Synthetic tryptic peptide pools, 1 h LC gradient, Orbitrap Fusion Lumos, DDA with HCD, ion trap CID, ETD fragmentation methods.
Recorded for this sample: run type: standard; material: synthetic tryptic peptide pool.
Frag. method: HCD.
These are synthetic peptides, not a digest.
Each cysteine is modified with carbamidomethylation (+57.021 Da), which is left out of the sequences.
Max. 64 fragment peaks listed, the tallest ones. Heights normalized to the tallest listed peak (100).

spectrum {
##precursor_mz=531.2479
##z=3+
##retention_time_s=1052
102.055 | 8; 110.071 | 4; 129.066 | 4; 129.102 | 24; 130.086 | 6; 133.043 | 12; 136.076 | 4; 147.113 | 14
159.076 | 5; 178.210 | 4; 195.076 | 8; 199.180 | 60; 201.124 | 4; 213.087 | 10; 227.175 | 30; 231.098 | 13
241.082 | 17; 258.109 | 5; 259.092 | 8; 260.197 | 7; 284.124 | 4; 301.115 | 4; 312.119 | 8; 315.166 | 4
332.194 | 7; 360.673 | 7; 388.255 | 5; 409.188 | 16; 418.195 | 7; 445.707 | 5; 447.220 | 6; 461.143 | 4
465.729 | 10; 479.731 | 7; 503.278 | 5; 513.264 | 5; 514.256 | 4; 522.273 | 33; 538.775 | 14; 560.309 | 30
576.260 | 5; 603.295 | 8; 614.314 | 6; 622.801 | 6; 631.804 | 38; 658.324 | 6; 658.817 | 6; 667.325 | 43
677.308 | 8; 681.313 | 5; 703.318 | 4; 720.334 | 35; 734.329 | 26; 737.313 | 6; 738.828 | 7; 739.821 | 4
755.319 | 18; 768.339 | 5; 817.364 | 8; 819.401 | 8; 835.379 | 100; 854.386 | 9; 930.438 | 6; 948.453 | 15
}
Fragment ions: 667.33 y12 2+; 631.80 y11 2+; 720.33 y6; 560.31 y5; 129.10 y1-H2O; 755.32 b7-H2O; 241.08 b2-H2O; 948.45 y8; 147.11 y1; 538.78 y9 2+; 231.10 a2; 133.04 imm C(cam); 854.39 b8-H2O; 312.12 b3-H2O; 819.40 y7; 259.09 b2; 102.06 a1; 603.30 y10 2+; 260.20 y2; 360.67 y6 2+; 658.82 y12-NH3 2+; 622.80 y11-H2O 2+; 130.09 y1-NH3; 658.32 y12-H2O 2+; 930.44 y8-H2O; 388.26 y3; 503.28 y4; 258.11 internal EAG; 129.07 internal AG; 461.14 internal CGDQ; 301.12 internal GDQ; 315.17 internal GEK
Match: EEAGEKEVCGDQIK (prob. 0.99)
Modifications: only the fixed ones; Molecular formula: C64H106N18O27S; Monoisotopic mass: 1590.7196 Da; Precursor error: +1.5 ppm; Backbone bonds with an ion: 12 of 13; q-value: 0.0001; Residues the ladder does not order: none